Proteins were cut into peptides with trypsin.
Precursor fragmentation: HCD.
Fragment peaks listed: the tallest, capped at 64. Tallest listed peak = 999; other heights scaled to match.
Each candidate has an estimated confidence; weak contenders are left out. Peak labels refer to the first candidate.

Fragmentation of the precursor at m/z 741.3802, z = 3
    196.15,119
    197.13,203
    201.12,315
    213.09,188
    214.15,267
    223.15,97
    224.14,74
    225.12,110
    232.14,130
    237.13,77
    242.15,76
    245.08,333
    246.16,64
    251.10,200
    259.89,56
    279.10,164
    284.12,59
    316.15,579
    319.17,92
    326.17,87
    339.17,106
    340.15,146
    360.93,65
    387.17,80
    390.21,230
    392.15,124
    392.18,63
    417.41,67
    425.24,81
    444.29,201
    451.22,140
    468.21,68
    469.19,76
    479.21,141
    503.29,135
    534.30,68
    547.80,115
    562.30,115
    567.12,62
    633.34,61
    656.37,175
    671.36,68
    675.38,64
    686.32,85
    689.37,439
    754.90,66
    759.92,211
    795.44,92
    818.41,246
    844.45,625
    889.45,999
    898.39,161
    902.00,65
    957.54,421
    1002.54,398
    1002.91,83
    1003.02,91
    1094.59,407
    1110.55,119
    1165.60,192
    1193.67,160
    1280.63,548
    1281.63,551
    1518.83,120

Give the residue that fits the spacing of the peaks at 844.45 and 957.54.
The two peaks differ by 113.09; this matches leucine or isoleucine (L/I), residue mass 113.08.

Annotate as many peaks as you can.
214.15: a2, 224.14: b2-H2O, 225.12: b2-NH3, 232.14: y2, 242.15: b2, 284.12: internal APD, 326.17: internal PDI, 339.17: b3-H2O, 340.15: b3-NH3, 392.15: internal DEF, 425.24: internal PDIV, 444.29: y4, 468.21: b4-H2O, 469.19: b4-NH3, 547.80: y10^2, 562.30: internal PDIVH, 656.37: y6, 675.38: internal PDIVHI, 686.32: b6-H2O, 759.92: y14^2, 795.44: y15^2, 844.45: y8, 898.39: b8-H2O, 957.54: y9, 1094.59: y10, 1110.55: b10-H2O, 1193.67: y11, 1518.83: y14

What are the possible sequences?
QLDEFAPDIVHISTPDIVGR (good, 90%)

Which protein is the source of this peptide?
Glycosyl transferase (CT1882, Q8KBA7), residues 78 to 97.

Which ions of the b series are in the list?
b2.